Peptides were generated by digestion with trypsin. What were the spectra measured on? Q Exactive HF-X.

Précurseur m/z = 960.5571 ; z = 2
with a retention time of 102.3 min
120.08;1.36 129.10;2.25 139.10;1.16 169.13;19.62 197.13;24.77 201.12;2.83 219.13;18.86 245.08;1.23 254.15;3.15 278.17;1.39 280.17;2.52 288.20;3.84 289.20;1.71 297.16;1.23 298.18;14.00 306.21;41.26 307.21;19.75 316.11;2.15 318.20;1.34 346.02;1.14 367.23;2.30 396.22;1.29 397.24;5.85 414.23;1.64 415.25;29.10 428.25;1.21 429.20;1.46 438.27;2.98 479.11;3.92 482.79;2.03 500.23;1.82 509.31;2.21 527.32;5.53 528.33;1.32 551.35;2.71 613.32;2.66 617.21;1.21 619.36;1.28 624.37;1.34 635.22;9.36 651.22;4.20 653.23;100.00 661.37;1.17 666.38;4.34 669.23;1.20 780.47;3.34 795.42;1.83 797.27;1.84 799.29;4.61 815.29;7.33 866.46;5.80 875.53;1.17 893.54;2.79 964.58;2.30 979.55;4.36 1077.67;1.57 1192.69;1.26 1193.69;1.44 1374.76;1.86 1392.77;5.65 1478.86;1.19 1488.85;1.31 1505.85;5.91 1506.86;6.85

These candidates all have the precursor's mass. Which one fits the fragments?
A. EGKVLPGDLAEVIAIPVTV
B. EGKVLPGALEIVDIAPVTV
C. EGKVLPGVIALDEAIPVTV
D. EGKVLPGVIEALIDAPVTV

C: EGKVLPGVIALDEAIPVTV. b and y ions matched in the spectrum: 11 for A, 9 for B, 15 for C and 10 for D.

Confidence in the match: 99%
Ions assigned: 201.12 [y2-18], 219.13 [y2], 254.15 [internal PGV], 280.17 [internal PVT-18], 297.16 [b3-18], 298.18 [internal PVT], 316.11 [internal DEA], 318.20 [y3], 367.23 [internal VLPG], 396.22 [b4-18], 397.24 [y4-18], 414.23 [b4], 415.25 [y4], 429.20 [internal ALDE], 438.27 [b9-18(2+)], 482.79 [b10(2+)], 509.31 [b5-18], 527.32 [b5], 551.35 [internal PGVIAL], 624.37 [b6], 661.37 [b13(2+)], 780.47 [b8], 875.53 [b9-18], 893.54 [b9], 964.58 [b10], 1077.67 [b11], 1192.69 [b12], 1193.69 [b12 iso1], 1374.76 [b14-18], 1392.77 [b14], 1505.85 [b15], 1506.86 [b15 iso1]